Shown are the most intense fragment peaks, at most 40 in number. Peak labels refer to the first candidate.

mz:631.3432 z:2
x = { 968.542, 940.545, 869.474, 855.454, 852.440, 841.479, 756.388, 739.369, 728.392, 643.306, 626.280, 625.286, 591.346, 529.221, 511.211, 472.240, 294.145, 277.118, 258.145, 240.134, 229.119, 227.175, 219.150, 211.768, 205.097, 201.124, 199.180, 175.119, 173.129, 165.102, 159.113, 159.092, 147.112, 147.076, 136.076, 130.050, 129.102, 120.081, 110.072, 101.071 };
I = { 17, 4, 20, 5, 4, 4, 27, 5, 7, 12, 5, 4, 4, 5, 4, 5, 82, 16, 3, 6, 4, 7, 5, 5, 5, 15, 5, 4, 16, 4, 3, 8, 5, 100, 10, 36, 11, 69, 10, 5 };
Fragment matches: 147.076 y1 +Q; 294.145 y2 +F; 472.240 b4; 643.306 b6 +GN; 756.388 b7 +I; 869.474 b8 +L; 968.542 b9 +V; 130.050 y1-NH3; 277.118 y2-NH3; 626.280 b6-NH3; 739.369 b7-NH3; 852.440 b8-NH3; 728.392 a7; 841.479 a8; 940.545 a9; 199.180 int IL-CO; 201.124 int VE-CO; 227.175 int IL; 229.119 int VE; 101.071 imm(Q); 120.081 imm(F)
Best candidate: KVEDGNILVFQ, secure
Mods: none; Molecular formula: C57H92N14O18; Calculated monoisotopic mass: 1260.6714 Da; Precursor mass error: +0.4 ppm; Bonds covered: 6 of 10; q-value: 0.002; From protein: Large ribosomal subunit protein uL23 (RPL25, P04456); Position in protein: 75-85; Neutral mass: 1260.672 Da; Peptide ends: one end was not made by the enzyme; Residues whose order the peaks leave open: K1-D4, G5-N6

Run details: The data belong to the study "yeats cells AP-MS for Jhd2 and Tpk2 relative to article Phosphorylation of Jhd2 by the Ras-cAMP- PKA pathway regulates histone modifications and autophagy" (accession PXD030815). Organism of origin: Saccharomyces cerevisiae. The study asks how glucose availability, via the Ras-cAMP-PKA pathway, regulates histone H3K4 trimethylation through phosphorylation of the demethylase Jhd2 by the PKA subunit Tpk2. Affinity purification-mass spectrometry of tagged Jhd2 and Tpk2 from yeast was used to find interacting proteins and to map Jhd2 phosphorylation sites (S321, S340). Recorded for this sample: material: affinity-purified protein complexes from cell lysate; medium: YPD rich medium; time: grown to OD600 1.0; extract: anti-FLAG or IgG bead affinity purification, on-bead trypsin digest. Protease for the digest: trypsin. Instrument = Q Exactive HF; fragmentation = HCD.